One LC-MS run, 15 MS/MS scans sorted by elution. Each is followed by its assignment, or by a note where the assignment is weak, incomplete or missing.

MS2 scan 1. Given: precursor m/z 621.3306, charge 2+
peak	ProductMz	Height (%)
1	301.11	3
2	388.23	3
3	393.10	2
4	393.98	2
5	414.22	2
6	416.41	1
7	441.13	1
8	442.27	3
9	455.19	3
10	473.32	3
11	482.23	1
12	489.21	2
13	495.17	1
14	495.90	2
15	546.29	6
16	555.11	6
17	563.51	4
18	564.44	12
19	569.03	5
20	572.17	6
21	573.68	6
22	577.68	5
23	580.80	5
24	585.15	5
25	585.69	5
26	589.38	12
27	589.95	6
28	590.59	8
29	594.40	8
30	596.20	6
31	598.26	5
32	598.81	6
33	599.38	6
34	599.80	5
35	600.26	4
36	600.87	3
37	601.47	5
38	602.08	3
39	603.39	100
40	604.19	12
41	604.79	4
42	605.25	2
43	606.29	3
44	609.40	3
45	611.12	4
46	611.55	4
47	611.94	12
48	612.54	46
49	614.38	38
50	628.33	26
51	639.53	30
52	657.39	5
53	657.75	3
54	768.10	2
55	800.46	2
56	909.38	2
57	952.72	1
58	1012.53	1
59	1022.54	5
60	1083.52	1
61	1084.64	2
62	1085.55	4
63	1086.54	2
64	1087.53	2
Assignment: (tmtpro)-HADPEAAAR
Confidence: 80%
Other candidates: none of these, 20%
Matched peaks:
ion	m/z
y4	388.23
b1	442.27
parent-H2O(2+)	612.54
y6	614.38
b3	628.33
y8	800.46

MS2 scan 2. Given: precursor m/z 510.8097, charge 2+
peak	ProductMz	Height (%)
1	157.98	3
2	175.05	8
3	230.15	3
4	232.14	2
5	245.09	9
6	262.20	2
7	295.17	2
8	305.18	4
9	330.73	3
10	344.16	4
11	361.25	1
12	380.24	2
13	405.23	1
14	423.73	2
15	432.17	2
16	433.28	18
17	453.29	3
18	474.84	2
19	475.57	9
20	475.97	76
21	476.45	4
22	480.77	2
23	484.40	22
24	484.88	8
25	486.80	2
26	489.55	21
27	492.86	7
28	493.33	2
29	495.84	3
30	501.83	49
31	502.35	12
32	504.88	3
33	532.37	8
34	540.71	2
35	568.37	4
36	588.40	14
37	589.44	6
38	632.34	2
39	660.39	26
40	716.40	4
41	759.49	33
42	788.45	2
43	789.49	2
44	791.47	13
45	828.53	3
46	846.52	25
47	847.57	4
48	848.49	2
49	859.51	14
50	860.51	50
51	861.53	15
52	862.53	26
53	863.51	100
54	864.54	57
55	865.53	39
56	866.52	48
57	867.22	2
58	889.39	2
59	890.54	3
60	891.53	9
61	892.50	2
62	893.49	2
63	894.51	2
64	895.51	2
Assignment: (tmtpro)-QVGAVSR
Confidence: 99%
Other candidates: none close
Modifications: a TMTpro tag on the N-terminus | Matched intensity: 25% | Cleavages seen: 5 of 6 | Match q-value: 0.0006 | Order not fixed by the main ion series: G3-A4
Matched peaks:
ion	m/z
y1	175.05
y5(2+) or y2-NH3	245.09
y2	262.20
y3-NH3	344.16
y3	361.25
b1	433.28
parent-H2O(2+)	501.83
b2	532.37
y6	588.40
b4	660.39
b5	759.49
b6-H2O	828.53
b6	846.52
b6 iso1	847.57

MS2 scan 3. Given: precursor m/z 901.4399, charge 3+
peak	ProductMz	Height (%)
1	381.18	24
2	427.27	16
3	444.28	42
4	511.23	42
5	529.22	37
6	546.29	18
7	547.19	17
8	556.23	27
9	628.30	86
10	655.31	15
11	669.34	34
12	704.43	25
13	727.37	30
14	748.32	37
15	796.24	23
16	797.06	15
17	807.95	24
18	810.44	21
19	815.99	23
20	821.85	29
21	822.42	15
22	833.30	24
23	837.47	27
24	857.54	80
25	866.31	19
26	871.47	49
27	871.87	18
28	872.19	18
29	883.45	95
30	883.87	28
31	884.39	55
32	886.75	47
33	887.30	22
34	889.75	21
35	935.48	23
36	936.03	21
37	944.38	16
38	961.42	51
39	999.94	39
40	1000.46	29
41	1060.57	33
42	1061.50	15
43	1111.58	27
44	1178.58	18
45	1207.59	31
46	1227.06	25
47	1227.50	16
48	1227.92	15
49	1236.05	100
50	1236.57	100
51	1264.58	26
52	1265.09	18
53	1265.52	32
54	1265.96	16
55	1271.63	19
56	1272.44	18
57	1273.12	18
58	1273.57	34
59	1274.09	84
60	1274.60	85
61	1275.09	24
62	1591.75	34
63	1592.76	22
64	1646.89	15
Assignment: (tmtpro)-RPGEHETPETGFVQESAAQDGR
Confidence: 99%
Other candidates: none close
Modifications: a TMTpro tag on the N-terminus | Matched intensity: 34% | Cleavages seen: 11 of 21 | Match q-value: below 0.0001 | From protein: Uncharacterized protein (KY5_3881, A0A291QB12) | Species: Streptomyces formicae | Order not fixed by the main ion series: R1-T7, P8-E9, T10-G11, S16-A17, A18-Q19
Matched peaks:
ion	m/z
y5	546.29
b7(2+)	556.23
b9(2+)	669.34
y7	704.43
b4-NH3	727.37
y15(2+)	796.24
b12(2+)	821.85
y8	833.30
b13(2+)	871.47
b14(2+)	935.48
y9-NH3	944.38
y9	961.42
b15(2+)	999.94
y10	1060.57
y10 iso1	1061.50
b7	1111.58
b19(2+)	1178.58
y11	1207.59
b20-H2O(2+)	1227.06
b20(2+)	1236.57
b21(2+)	1265.09
y15	1591.75
y15 iso1	1592.76

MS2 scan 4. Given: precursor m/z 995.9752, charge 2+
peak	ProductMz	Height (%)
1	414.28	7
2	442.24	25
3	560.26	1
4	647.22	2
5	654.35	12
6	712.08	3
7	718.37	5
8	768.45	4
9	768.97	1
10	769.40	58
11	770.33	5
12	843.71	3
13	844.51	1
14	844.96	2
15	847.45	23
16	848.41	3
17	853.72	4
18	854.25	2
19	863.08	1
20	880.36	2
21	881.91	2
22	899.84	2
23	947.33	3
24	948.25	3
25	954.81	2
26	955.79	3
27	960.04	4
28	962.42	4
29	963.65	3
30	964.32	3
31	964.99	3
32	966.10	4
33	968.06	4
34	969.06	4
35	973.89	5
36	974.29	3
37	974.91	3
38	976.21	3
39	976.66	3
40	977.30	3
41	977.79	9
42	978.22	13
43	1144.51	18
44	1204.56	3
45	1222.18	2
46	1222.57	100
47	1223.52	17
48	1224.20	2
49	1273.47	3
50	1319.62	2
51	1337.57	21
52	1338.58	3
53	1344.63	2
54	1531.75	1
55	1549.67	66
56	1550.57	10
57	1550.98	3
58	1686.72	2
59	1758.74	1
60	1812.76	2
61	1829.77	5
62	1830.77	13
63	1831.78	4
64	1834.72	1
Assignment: (tmtpro)-HPDDPYDEASGTGLGR
Confidence: 99%
Other candidates: none close
Modifications: a TMTpro tag on the N-terminus | Matched intensity: 73% | Cleavages seen: 9 of 15 | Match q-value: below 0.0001 | From protein: Glyoxalase-like domain-containing protein (KY5_4735c, A0A291QE69) | Species: Streptomyces formicae | Order not fixed by the main ion series: P2-D3, P5-Y6, G11-L14, G15-R16
Matched peaks:
ion	m/z
a1	414.28
b1	442.24
y6	560.26
b3	654.35
y8	718.37
b4	769.40
b4 iso1	770.33
y9	847.45
b14(2+)	880.36
y10	962.42
b7	1144.51
y12-H2O	1204.56
y12	1222.57
y12 iso1	1223.52
b8	1273.47
y13-H2O	1319.62
y13	1337.57
y13 iso1	1338.58
b9	1344.63
y15-H2O	1531.75
y15	1549.67
y15 iso1	1550.57

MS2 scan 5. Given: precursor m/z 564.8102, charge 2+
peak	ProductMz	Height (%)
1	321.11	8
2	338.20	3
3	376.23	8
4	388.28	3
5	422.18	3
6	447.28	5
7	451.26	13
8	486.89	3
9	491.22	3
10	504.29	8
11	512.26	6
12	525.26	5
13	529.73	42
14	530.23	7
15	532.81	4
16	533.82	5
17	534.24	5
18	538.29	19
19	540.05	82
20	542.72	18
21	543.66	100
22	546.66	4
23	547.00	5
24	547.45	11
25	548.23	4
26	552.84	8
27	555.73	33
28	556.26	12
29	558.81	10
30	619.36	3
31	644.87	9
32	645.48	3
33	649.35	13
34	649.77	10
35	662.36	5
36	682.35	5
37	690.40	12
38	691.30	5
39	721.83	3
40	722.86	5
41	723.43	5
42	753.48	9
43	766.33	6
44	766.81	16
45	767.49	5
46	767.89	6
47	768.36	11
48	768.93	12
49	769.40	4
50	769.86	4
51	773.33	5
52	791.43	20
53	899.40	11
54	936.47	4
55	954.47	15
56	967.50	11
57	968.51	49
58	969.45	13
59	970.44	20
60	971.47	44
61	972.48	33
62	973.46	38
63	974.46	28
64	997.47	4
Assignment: (tmtpro)-AAGWTYR
Confidence: 90%
Other candidates: none close
Modifications: a TMTpro tag on the N-terminus | Matched intensity: 16% | Cleavages seen: 6 of 6 | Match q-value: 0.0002 | From protein: UDP-glucose 6-dehydrogenase (KY5_3218c, A0A291Q9N8) | Species: Streptomyces formicae | Order not fixed by the main ion series: none
Matched peaks:
ion	m/z
y2-NH3	321.11
y2	338.20
b1	376.23
y3-NH3	422.18
b2	447.28
b3	504.29
parent-H2O(2+)	555.73
y5	682.35
b4	690.40
b4 iso1	691.30
y6	753.48
b5-H2O	773.33
b5	791.43
b6-H2O	936.47
b6	954.47

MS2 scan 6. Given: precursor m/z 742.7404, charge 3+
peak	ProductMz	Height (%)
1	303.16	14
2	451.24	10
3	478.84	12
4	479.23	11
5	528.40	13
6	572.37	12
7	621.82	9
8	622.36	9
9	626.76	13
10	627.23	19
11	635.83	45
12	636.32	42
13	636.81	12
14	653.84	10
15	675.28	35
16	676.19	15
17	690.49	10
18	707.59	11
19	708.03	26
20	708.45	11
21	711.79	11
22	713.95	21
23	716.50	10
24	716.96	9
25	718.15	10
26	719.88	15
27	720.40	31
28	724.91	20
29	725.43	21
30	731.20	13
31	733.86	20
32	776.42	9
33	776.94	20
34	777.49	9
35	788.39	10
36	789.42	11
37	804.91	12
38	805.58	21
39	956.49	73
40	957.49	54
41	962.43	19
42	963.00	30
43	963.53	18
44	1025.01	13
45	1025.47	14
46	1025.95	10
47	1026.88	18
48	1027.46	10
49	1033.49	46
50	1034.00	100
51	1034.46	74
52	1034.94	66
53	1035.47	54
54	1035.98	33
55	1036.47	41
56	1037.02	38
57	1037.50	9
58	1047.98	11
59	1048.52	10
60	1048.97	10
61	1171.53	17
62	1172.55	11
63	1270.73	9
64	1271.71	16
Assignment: (tmtpro)-GRPVNGAVSQPAIGWEQR
Confidence: 90%
Other candidates: none close
Modifications: a TMTpro tag on the N-terminus | Matched intensity: 26% | Cleavages seen: 6 of 17 | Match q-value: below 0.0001 | From protein: Undecaprenyl-phosphate galactosephosphotransferase (KY5_0167c, A0A291Q109) | Species: Streptomyces formicae | Order not fixed by the main ion series: G1-V8, S9-A12, W15-E16
Matched peaks:
ion	m/z
y2	303.16
b7(2+) or y8(2+)	478.84
b8(2+)	528.40
y11(2+) or b10(2+)	635.83
y5	675.28
y5 iso1	676.19
b12(2+)	720.40
b13(2+)	776.94
y6	788.39
b14(2+)	804.91
y8 or b7	956.49
b16(2+)	963.00
b17(2+)	1026.88
y10	1171.53
y10 iso1	1172.55
b10 or y11	1270.73

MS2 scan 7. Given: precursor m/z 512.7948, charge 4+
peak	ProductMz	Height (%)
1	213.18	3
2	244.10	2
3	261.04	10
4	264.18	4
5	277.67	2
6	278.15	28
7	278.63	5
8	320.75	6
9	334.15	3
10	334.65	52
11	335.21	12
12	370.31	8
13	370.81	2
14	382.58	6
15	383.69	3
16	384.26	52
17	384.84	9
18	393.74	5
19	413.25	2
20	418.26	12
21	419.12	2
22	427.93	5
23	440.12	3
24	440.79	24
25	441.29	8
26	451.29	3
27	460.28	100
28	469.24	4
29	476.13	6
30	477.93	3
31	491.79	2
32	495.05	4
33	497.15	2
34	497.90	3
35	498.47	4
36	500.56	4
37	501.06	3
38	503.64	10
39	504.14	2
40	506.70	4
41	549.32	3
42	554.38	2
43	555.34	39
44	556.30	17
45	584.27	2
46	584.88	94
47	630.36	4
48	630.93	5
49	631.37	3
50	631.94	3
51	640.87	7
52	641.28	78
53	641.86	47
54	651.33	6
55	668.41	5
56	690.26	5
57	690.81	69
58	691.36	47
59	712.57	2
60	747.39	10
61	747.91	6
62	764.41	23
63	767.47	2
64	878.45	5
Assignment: (tmtpro)-LHIVLGC(cam)GGDRDK(tmtpro)
Confidence: 99%
Other candidates: none close
Modifications: a TMTpro tag on the N-terminus, carbamidomethylation on C7 and a TMTpro tag on K13 | Matched intensity: 63% | Cleavages seen: 6 of 12 | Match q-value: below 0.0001 | From protein: UDP-N-acetylmuramoyl-L-alanyl-D-glutamate--2,6-diaminopimelate ligase (murE, A0A291Q6H7) | Species: Streptomyces formicae | Order not fixed by the main ion series: G6-D12
Matched peaks:
ion	m/z
b2(2+)	278.15
b3(2+)	334.65
b4(2+)	384.26
b1	418.26
b1 iso1	419.12
b5(2+)	440.79
y1	451.29
b6-H2O(2+)	460.28
b2	555.34
y8(2+)	584.88
y9(2+)	641.28
b3	668.41
y10(2+)	690.81
y11(2+)	747.39
b4	767.47

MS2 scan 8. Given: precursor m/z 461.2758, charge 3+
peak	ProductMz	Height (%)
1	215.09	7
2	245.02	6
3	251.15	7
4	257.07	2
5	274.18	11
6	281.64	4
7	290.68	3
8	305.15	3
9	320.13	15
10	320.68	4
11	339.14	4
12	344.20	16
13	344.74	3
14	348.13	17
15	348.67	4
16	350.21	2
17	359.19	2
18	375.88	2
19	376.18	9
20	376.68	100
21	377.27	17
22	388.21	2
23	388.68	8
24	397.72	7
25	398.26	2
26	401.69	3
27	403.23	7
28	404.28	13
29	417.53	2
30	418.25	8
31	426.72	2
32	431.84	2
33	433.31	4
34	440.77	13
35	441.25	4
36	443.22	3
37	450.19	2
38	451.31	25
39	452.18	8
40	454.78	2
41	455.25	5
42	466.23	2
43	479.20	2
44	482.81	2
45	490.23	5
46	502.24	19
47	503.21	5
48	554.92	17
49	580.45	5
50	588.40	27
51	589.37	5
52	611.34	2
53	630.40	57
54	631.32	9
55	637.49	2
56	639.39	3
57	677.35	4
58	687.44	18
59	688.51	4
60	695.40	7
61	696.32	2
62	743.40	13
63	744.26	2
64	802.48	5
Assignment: (tmtpro)-LPDLHVEVR
Confidence: 99%
Other candidates: none close
Modifications: a TMTpro tag on the N-terminus | Matched intensity: 49% | Cleavages seen: 6 of 8 | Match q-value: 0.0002 | From protein: Fatty acid desaturase (KY5_0300c, A0A291Q1E6) | Species: Streptomyces formicae | Order not fixed by the main ion series: P2-D3, V8-R9
Matched peaks:
ion	m/z
y2	274.18
y5(2+)	320.13
y6(2+)	376.68
y3	403.23
b1	418.25
b5(2+)	440.77
b6(2+)	490.23
y4	502.24
y4 iso1	503.21
b7(2+)	554.92
b3	630.40
b3 iso1	631.32
y5	639.39
b4	743.40
b4 iso1	744.26

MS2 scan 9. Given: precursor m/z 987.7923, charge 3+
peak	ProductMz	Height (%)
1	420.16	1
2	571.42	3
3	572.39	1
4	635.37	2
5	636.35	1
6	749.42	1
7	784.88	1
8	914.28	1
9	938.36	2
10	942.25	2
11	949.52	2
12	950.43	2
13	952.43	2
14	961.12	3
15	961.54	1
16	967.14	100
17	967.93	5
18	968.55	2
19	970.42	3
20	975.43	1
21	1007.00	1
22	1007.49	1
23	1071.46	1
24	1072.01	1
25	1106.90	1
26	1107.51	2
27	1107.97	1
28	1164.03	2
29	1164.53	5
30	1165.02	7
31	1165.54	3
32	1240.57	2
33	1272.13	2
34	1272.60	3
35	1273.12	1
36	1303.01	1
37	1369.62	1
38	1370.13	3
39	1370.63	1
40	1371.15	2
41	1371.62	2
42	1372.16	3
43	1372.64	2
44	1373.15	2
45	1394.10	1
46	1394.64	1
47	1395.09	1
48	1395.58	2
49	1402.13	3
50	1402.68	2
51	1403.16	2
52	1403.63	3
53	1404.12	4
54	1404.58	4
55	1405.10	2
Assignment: (tmtpro)-DLSEAEGERFEVSEEEADM(ox)ELAR
Confidence: 90%
Other candidates: none close
Modifications: a TMTpro tag on the N-terminus and oxidation on M19 | Matched intensity: 1% | Cleavages seen: 1 of 22 | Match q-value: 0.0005 | From protein: ADP-ribose pyrophosphatase (KY5_1675c, A0A291Q5C9) | Species: Streptomyces formicae | Order not fixed by the main ion series: D1-E6, G7-R23
Matched peaks:
ion	m/z
b6	949.52

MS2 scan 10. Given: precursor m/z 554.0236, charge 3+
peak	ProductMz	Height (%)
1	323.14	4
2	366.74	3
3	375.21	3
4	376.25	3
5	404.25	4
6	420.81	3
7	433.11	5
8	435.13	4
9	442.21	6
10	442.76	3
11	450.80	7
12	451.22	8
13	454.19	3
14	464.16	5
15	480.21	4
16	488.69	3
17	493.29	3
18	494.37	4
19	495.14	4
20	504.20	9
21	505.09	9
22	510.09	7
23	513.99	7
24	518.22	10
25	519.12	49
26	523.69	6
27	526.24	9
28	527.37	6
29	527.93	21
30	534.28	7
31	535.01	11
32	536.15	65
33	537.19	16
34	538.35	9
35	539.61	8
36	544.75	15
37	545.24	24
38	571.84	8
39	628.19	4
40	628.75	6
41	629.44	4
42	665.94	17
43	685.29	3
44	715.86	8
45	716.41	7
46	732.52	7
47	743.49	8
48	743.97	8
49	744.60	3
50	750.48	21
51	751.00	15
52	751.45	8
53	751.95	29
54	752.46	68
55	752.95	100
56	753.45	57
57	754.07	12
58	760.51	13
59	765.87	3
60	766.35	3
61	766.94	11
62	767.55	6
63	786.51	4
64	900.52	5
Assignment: (tmtpro)-VLGWPPVK(tmtpro)R
Confidence: 90%
Other candidates: none close
Modifications: a TMTpro tag on the N-terminus and a TMTpro tag on K8 | Matched intensity: 3% | Cleavages seen: 2 of 8 | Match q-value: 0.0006 | From protein: Ferritin-like domain-containing protein (KY5_1501c, A0A291Q489) | Species: Streptomyces formicae | Order not fixed by the main ion series: L2-W4, P5-R9
Matched peaks:
ion	m/z
b1	404.25
b4	760.51
y5	900.52

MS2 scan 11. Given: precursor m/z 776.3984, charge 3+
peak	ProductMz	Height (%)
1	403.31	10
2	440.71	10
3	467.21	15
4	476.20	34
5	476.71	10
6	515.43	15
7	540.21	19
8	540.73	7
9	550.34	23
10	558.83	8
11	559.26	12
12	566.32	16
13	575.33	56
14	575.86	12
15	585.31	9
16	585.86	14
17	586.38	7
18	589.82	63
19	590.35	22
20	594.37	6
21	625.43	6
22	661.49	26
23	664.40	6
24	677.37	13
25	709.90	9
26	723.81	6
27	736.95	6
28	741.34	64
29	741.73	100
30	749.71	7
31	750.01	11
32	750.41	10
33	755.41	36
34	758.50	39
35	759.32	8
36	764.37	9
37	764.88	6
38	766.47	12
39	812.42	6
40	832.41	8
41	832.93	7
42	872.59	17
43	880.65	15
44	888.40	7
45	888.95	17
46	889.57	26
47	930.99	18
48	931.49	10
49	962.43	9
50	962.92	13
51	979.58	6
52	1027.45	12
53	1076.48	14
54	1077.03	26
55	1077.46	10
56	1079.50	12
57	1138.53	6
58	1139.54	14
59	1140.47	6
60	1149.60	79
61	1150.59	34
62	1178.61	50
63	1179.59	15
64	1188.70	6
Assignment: (tmtpro)-SPFDEAQVPGSAASLVEYR
Confidence: 90%
Other candidates: none close
Modifications: a TMTpro tag on the N-terminus | Matched intensity: 35% | Cleavages seen: 6 of 18 | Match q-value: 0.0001 | From protein: PAC2 family protein (KY5_1950c, A0A291Q5Z8) | Species: Streptomyces formicae | Order not fixed by the main ion series: S1-Q7, P9-A13, S14-L15, E17-Y18
Matched peaks:
ion	m/z
y3	467.21
y4	566.32
y11(2+)	575.33
b8(2+)	589.82
b12-H2O(2+)	736.95
y6	766.47
b15-H2O(2+)	872.59
b16(2+)	930.99
b18(2+)	1077.03
b7	1079.50
y11	1149.60
y11 iso1	1150.59
b8	1178.61
b8 iso1	1179.59

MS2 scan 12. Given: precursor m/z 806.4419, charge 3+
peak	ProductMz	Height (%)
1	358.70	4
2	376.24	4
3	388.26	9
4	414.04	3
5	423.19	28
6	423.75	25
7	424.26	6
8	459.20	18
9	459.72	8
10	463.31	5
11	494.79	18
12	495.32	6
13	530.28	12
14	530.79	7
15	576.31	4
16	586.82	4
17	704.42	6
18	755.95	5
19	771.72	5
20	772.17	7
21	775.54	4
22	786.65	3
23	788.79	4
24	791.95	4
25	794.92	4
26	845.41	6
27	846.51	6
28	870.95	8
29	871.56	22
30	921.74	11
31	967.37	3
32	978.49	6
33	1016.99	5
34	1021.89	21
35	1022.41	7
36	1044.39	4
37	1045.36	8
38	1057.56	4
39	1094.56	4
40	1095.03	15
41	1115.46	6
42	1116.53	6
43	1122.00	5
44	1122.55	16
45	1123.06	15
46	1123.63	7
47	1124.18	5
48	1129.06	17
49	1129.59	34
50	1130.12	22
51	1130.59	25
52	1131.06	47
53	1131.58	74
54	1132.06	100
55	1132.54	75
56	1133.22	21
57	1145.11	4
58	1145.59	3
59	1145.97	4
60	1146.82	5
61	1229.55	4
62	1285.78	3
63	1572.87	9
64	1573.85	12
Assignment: (tmtpro)-ASLGAAAAAALLATDEQEAGRR
Confidence: 99%
Other candidates: none close
Modifications: a TMTpro tag on the N-terminus | Matched intensity: 32% | Cleavages seen: 15 of 21 | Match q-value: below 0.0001 | From protein: AAA+ ATPase domain-containing protein (KY5_5107c, A0A291QFB1) | Species: Streptomyces formicae | Order not fixed by the main ion series: G4-A5, A13-D15, Q17-E18, G20-R21
Matched peaks:
ion	m/z
y6(2+)	358.70
b1	376.24
y3	388.26
y7(2+)	423.19
y4	459.20
b2	463.31
b9(2+)	494.79
b10(2+)	530.28
b3	576.31
b11(2+)	586.82
b5	704.42
b6	775.54
y15(2+)	786.65
y7	845.41
b7	846.51
y19(2+)	921.74
y21(2+)	1021.89
y10-NH3	1115.46
b21(2+)	1122.55
y10	1132.54
b12	1285.78
b15	1572.87

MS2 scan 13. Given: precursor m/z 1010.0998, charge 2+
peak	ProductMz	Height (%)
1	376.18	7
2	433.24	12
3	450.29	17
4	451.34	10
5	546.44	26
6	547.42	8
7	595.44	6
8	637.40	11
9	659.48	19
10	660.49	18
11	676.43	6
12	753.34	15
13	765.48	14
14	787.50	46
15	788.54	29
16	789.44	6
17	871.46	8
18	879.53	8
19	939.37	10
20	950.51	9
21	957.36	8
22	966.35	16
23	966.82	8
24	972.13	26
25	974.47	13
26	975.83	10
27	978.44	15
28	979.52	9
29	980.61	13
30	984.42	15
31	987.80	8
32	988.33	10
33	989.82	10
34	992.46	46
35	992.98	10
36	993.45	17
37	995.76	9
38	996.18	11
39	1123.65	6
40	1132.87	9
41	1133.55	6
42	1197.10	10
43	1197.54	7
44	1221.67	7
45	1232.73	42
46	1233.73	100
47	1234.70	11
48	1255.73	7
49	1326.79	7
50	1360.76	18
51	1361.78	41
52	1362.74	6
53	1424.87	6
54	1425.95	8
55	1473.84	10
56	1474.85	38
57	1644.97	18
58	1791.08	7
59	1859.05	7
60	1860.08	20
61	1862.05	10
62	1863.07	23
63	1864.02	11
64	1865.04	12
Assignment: (tmtpro)-AGILQPASVLAVTFTAR
Confidence: 90%
Other candidates: none close
Modifications: a TMTpro tag on the N-terminus | Matched intensity: 26% | Cleavages seen: 7 of 16 | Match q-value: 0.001 | From protein: ATP-dependent DNA helicase UvrD2 (KY5_5308, A0A291QFN6) | Species: Streptomyces formicae | Order not fixed by the main ion series: P6-L10, A11-V12, T13-R17
Matched peaks:
ion	m/z
b1	376.18
b2	433.24
b3	546.44
b3 iso1	547.42
y5	595.44
b4	659.48
y6-H2O	676.43
y7	765.48
b5	787.50
b5 iso1	788.54
b9-H2O	1123.65
y12	1232.73
y13	1360.76
b12	1424.87
y14	1473.84

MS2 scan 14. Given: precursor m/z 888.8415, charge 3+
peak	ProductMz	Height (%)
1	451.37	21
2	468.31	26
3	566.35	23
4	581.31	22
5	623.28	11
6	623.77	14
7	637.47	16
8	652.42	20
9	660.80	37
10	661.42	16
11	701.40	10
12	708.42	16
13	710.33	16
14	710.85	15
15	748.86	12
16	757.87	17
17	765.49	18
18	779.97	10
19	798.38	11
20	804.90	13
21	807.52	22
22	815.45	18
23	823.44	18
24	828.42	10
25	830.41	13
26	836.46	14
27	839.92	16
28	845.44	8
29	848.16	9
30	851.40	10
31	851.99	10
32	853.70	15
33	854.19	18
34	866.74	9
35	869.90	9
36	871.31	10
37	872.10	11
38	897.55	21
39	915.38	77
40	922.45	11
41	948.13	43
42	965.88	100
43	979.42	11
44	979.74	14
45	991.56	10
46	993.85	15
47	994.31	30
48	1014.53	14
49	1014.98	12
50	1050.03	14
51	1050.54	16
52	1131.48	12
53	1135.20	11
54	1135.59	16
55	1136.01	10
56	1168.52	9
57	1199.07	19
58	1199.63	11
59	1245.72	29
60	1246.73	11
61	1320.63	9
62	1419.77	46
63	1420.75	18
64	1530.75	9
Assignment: (tmtpro)-FIAGEGVDQVVPIIVDAADK(tmtpro)
Confidence: 99%
Other candidates: none close
Modifications: a TMTpro tag on the N-terminus and a TMTpro tag on K20 | Matched intensity: 29% | Cleavages seen: 9 of 19 | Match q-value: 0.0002 | From protein: proline dehydrogenase (KY5_5679, A0A291QGP9) | Species: Streptomyces formicae | Order not fixed by the main ion series: F1-V10, P12-I13
Matched peaks:
ion	m/z
y1	451.37
y2	566.35
y3	637.47
b10(2+)	660.80
b11-H2O(2+)	701.40
y4	708.42
b11(2+)	710.33
b13(2+)	815.45
y5	823.44
b14(2+)	872.10
y6	922.45
b17(2+)	1014.53
y18(2+) or b18(2+)	1050.54
y9	1245.72
y9 iso1	1246.73
b10	1320.63
b11	1419.77
b11 iso1	1420.75

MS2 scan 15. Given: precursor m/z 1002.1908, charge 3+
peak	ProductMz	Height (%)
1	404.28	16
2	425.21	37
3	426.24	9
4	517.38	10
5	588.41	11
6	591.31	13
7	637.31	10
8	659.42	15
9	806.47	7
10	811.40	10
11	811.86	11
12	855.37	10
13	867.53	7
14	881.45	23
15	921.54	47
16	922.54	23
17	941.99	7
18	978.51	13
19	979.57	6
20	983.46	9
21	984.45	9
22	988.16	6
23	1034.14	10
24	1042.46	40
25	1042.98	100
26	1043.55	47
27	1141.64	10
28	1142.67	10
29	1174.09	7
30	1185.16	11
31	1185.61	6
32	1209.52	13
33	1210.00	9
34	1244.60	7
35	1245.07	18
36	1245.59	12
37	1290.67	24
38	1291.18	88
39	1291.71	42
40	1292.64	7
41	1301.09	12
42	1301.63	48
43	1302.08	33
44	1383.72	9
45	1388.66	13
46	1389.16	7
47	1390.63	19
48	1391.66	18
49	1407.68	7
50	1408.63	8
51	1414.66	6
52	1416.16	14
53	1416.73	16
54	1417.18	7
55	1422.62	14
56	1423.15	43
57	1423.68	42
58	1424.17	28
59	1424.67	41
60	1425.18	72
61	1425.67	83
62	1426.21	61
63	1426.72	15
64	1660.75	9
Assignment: (tmtpro)-VLAAFDGYLETLPESSLTRPDSYR
Confidence: 99%
Other candidates: none close
Modifications: a TMTpro tag on the N-terminus | Matched intensity: 36% | Cleavages seen: 14 of 23 | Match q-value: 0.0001 | From protein: DUF2252 domain-containing protein (KY5_2043, A0A291Q5P5) | Species: Streptomyces formicae | Order not fixed by the main ion series: L9-E10, T11-L12, P13-E14, S15-R19, P20-D21, S22-Y23
Matched peaks:
ion	m/z
b1	404.28
y3	425.21
y3 iso1	426.24
b2	517.38
b3	588.41
y10(2+)	591.31
y5	637.31
b4	659.42
b5	806.47
y14(2+)	811.86
b6	921.54
b6 iso1	922.54
b7	978.51
b7 iso1	979.57
y18(2+)	1042.98
b8	1141.64
y21(2+)	1209.52
y22(2+)	1245.07
b21(2+)	1290.67
y23(2+)	1301.63
b10	1383.72
y12-NH3	1390.63
y12-NH3 iso1	1391.66
y12	1407.68
b23(2+)	1416.16

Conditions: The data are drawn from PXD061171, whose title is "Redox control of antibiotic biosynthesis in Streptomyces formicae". Organism: Streptomyces formicae. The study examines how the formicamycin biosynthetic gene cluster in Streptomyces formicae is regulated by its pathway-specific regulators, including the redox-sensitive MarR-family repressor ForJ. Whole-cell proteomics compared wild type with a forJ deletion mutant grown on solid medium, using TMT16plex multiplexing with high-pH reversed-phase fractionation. Sample details: material: whole-cell biomass; medium: SFM agar; time: 5 days growth. Proteolysis was carried out with trypsin. MS/MS on Orbitrap Eclipse, fragmentation by CID. Fragment m/z values are accurate only to about 0.5.